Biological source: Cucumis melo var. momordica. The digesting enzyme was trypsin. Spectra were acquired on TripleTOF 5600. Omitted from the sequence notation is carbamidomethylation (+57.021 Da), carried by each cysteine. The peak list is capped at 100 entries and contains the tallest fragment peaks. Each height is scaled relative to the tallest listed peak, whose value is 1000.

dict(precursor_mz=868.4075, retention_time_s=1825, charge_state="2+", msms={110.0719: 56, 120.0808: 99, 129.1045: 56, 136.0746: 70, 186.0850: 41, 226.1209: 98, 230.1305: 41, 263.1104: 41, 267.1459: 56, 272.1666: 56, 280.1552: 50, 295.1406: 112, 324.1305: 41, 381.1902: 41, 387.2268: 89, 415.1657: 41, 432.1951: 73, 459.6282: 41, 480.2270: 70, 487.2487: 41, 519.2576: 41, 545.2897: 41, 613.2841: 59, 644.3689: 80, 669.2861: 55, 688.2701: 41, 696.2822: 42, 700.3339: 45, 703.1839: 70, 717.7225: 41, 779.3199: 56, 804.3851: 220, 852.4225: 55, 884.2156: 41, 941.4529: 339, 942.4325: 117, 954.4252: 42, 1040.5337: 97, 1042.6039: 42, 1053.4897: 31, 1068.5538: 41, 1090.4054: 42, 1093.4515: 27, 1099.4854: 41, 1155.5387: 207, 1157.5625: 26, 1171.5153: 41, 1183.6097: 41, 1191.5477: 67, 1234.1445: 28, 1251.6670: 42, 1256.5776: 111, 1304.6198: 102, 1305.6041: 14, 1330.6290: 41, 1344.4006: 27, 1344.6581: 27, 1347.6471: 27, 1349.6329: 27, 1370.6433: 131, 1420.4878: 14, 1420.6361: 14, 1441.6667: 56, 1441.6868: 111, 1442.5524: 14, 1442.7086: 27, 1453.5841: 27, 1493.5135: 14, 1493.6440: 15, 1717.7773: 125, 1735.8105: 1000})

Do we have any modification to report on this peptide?
None to report.

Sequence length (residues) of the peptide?
It has 14 residues.

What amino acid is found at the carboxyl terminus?
Arginine (R)

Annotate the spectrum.
y2 (272.17) | y3 (432.20) | y4 (545.29) | y6 (804.39) | y7 (941.45) | y9 (1155.54) | y10 (1256.58) | y11 (1370.64) | y12 (1441.67) | b2 (295.14) | b4 (480.23) | b10 (1191.55) | b11 (1304.62) | a2 (267.15) | parent (1735.81) | imm H (110.07) | imm F (120.08)

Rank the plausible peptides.
FFANTDVHCVLCPR [almost certain]

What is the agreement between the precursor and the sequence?
+2.0 ppm, based on a calculated m/z of 868.4058.

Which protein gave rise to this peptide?
Phospholipase D (E5676_scaffold655G001730, A0A5D3E0E7), residues 296 to 309.

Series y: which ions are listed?
y2, y3, y4, y6, y7, y9, y10, y11 and y12.